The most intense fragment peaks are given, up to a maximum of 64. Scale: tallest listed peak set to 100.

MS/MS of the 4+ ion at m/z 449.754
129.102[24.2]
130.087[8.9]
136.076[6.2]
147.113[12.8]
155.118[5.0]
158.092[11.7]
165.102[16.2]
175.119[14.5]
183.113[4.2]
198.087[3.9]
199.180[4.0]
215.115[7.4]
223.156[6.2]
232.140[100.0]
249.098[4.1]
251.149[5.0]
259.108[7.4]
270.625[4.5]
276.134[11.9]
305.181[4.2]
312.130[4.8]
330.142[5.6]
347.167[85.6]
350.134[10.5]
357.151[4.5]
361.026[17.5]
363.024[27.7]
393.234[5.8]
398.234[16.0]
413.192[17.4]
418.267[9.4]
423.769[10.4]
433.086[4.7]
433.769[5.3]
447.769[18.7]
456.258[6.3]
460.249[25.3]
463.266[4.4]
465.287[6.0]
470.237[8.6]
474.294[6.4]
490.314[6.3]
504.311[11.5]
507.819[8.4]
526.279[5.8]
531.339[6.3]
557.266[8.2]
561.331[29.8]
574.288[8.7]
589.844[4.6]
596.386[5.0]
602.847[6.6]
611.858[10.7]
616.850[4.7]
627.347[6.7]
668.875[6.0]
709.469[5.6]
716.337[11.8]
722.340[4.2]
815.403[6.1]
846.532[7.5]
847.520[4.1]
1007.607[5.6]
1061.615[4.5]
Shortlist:
- FQHILRVLNTNIDGR, 99%
Mods: none
Theoretical neutral mass: 1794.9853 Da
Bonds covered: 12 of 14
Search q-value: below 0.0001
Residues the ladder does not order: F1-Q2, L5-R6
Peak labels:
158.092 y1-NH3
175.119 y1
215.115 y2-NH3
223.156 int(HI-CO)
232.140 y2
251.149 int(HI)
259.108 b2-NH3
276.134 b2
330.142 y3-NH3
347.167 y3
398.234 b6++
413.192 b3
447.769 b7++
460.249 y4
504.311 b8++
526.279 b4
557.266 y5-NH3
561.331 b9++
574.288 y5
602.847 b10-H2O++
611.858 b10++
627.347 y11-NH3++
668.875 b11++
1007.607 b8

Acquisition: Taxon: Mus musculus. Sample conditions: strain: NRAS-mutated mouse melanoma cells; material: cultured melanoma cells; medium: HAM F-12 with 10% fetal bovine serum; extract: anti-ARAF immunoprecipitation, on-bead tryptic digest. Digestion of the proteins employed trypsin. How were the spectra acquired? On Q Exactive HF-X, using HCD.